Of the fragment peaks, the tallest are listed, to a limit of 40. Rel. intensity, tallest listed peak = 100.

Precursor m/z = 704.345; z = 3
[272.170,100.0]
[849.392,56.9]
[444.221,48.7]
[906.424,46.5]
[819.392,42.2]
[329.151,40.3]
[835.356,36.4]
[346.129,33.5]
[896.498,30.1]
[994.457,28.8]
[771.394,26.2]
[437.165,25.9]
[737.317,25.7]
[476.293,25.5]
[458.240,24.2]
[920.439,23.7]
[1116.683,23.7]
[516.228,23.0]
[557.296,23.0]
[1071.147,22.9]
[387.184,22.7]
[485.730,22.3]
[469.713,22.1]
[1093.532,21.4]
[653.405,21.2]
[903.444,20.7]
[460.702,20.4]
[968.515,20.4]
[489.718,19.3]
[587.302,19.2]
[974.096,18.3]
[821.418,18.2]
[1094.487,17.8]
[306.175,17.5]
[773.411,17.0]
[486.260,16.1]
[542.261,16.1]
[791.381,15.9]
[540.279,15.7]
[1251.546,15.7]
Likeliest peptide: GILGYTEDAVVSSDFIGDPR (fairly high, 90%)
Modified residues: none; Backbone bonds with an ion: 7 of 19; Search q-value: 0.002; Protein's organism: Acetivibrio thermocellus; Residues whose order the peaks leave open: G1-D8, V10-S12, D14-F15, G17-D18, P19-R20
Ion assignments: {"272.17": "y2", "437.17": "int(SSDF)", "444.22": "y4", "486.26": "b5-H2O", "540.28": "y5-NH3", "557.30": "y5", "587.30": "y11-H2O^2", "819.39": "y7", "849.39": "b8", "906.42": "y8", "920.44": "b9"}

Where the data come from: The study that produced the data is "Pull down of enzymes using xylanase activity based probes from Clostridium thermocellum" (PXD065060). The biological material was derived from Acetivibrio thermocellus DSM 2360. Recorded for this sample: strain: DSM 2360; material: secretome; medium: MTC medium with cellobiose. Proteins were digested with trypsin. Instrument | timsTOF HT.